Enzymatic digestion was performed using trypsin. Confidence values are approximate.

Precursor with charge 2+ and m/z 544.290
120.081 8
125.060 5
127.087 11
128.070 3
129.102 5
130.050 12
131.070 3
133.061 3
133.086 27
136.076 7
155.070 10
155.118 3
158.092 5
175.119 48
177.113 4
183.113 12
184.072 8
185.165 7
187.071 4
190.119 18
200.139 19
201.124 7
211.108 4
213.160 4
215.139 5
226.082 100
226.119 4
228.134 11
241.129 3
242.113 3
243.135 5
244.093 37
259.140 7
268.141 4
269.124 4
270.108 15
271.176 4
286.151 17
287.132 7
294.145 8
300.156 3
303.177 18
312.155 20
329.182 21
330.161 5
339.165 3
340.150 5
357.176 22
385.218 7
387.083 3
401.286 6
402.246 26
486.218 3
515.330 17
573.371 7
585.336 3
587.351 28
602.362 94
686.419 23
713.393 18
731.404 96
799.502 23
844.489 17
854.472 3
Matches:
* (ac)-SNLESLVQR, firm, 99%
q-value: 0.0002
Source protein: Adenylyl cyclase-associated protein (PTSG_10788, F2UPX5)
Organism: Salpingoeca rosetta
Order not fixed by the main ion series: none
Interpreted peaks: b1 = 130.05; y1-NH3 = 158.09; y1 = 175.12; SL-H2O internal = 183.11; LV-CO internal = 185.17; NL-CO internal = 200.14; SL internal = 201.12; LV internal = 213.16; LE-CO internal = 215.14; b2-H2O = 226.08; NL internal = 228.13; LE internal = 243.14; b2 = 244.09; y2-NH3 = 286.15; y2 = 303.18; a3 = 329.18; b3-H2O = 339.17; b3-NH3 = 340.15; b3 = 357.18; y3-NH3 = 385.22; y3 = 402.25; b4 = 486.22; y4 = 515.33; y5-NH3 = 585.34; y5 = 602.36; y6-H2O = 713.39; y6 = 731.40; y7 = 844.49